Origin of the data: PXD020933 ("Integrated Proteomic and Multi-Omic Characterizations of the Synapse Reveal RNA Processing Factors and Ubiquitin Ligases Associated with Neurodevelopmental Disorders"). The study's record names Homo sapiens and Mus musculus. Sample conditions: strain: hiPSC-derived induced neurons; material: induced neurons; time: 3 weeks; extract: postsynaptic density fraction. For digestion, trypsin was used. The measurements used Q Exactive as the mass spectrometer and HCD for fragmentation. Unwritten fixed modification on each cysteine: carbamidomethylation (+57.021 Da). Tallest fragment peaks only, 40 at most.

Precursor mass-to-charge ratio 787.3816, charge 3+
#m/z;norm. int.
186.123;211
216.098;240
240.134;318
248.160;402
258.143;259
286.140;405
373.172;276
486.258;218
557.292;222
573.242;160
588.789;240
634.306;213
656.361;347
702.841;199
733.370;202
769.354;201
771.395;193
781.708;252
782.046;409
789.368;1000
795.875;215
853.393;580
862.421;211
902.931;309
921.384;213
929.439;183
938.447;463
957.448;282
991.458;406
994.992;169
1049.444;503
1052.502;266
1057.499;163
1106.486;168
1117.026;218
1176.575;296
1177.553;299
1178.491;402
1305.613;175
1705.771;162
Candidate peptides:
- KEDIAVNGEVEGKEEVEQETK (prob. 0.90)
Formula: C98H162N26O41
Theoretical neutral mass: 2359.1391 Da
Precursor mass error: -6.8 ppm
Matched intensity: 53%
Protein: Neurofilament medium polypeptide (NEFM, P07197)
Fragment ions: b9-18 (938.447), precursor-17^3 isotope (782.046), y8 (991.458), internal GEV (286.140), y2 (248.160), b6 (656.361), b2-18 (240.134), y10 (1176.575), b3 (373.172), b2 (258.143), precursor-17^3 (781.708), y10^2 (588.789), b5 (557.292), b4 (486.258), y14^2 (795.875), y5 (634.306), internal GK (186.123), y7 (862.421), y6 (733.370), y12^2 (702.841), y17-17^2 (929.439), y11 (1305.613)